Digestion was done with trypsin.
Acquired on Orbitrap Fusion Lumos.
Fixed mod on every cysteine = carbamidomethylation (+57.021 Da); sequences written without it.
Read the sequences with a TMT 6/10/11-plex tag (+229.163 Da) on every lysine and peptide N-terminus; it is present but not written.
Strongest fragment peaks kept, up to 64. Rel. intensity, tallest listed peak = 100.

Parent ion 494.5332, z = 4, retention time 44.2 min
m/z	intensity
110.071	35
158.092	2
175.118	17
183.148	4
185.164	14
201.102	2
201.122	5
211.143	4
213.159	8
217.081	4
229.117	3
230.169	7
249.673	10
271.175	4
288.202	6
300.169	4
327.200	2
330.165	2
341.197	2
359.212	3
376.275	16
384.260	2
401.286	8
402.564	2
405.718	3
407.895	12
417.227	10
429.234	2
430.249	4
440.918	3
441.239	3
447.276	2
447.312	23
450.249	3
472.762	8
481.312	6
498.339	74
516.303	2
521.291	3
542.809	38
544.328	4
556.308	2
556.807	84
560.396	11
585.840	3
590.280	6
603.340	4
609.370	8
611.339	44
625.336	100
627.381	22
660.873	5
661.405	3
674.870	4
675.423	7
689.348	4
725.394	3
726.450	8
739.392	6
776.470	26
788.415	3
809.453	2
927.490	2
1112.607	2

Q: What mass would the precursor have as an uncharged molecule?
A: Using (m/z − 1.00728) × 4, the mass is 1974.104 Da.

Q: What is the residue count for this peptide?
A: The peptide is 15 residues long.

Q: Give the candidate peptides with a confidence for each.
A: EACVVRPAHVEPLLR
ID confidence: 0.99

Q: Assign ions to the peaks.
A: H immonium = 110.07, y1-NH3 = 158.09, y1 = 175.12, internal PL-CO = 183.15, internal VE-CO = 201.12, internal PL = 211.14, internal VE = 229.12, tag ion = 230.17, y4 2+ = 249.67, y2-NH3 = 271.18, y2 = 288.20, b1 = 359.21, y3-NH3 = 384.26, y3 = 401.29, b9 3+ = 417.23, b2 = 430.25, b10 3+ = 450.25, b6 2+ = 472.76, y4-NH3 = 481.31, y4 = 498.34, y9 2+ = 516.30, b7 2+ = 521.29, b8 2+ = 556.81, y10-NH3 2+ = 585.84, b3 = 590.28, y5-H2O = 609.37, b9 2+ = 625.34, y5 = 627.38, b10 2+ = 674.87, b4 = 689.35, y6 = 726.45, b11 2+ = 739.39, b5 = 788.42, b6-NH3 = 927.49, b8 = 1112.61

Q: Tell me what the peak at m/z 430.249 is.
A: Assignment for m/z 430.249: b2, i.e. the first 2 residues (EA), charge 1+.

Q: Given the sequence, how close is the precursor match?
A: The calculated m/z is 494.5332, so the error is +0.1 ppm.

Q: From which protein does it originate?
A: Nicotinate phosphoribosyltransferase (NAPRT, A0ABI7VUL0), residues 461 to 475.